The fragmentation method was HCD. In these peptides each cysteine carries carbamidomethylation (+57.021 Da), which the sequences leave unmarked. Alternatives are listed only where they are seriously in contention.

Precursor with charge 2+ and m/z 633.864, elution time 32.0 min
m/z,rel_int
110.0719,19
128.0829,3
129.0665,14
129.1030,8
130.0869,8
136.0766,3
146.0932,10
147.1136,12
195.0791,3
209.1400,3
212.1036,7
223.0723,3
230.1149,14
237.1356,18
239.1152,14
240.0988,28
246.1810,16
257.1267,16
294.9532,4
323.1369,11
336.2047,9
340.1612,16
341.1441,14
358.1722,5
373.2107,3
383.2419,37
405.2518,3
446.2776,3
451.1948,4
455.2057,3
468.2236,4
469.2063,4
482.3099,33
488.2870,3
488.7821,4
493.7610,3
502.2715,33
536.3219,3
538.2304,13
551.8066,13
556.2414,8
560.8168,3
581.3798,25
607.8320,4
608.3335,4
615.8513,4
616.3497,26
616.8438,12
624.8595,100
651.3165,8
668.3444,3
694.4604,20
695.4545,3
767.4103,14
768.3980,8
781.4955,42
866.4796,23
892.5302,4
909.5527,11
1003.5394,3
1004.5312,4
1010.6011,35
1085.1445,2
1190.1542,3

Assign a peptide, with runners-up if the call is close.
QQTQSLVVHVK, near certain

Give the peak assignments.
147.1136 → y1 +K
246.1810 → y2 +V
383.2419 → y3 +H
482.3099 → y4 +V
581.3798 → y5 +V
694.4604 → y6 +L
781.4955 → y7 +S
909.5527 → y8 +Q
1010.6011 → y9 +T
257.1267 → b2 +QQ
358.1722 → b3 +T
560.8168 → b10++
129.1030 → y1-H2O
130.0869 → y1-NH3
892.5302 → y8-NH3
446.2776 → y8-H2O++
239.1152 → b2-H2O
240.0988 → b2-NH3
340.1612 → b3-H2O
341.1441 → b3-NH3
468.2236 → b4-H2O
469.2063 → b4-NH3
556.2414 → b5-NH3
668.3444 → b6-H2O
767.4103 → b7-H2O
768.3980 → b7-NH3
866.4796 → b8-H2O
1003.5394 → b9-H2O
1004.5312 → b9-NH3
502.2715 → b9-H2O++
551.8066 → b10-H2O++
624.8595 → precursor-H2O++
209.1400 → internal VH-CO
212.1036 → internal QT-H2O
230.1149 → internal QT
237.1356 → internal VH
336.2047 → internal VVH
110.0719 → immonium H

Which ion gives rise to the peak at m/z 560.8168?
The ion at m/z 560.8168 is b10++, corresponding to the first 10 residues (QQTQSLVVHV), charge 2+.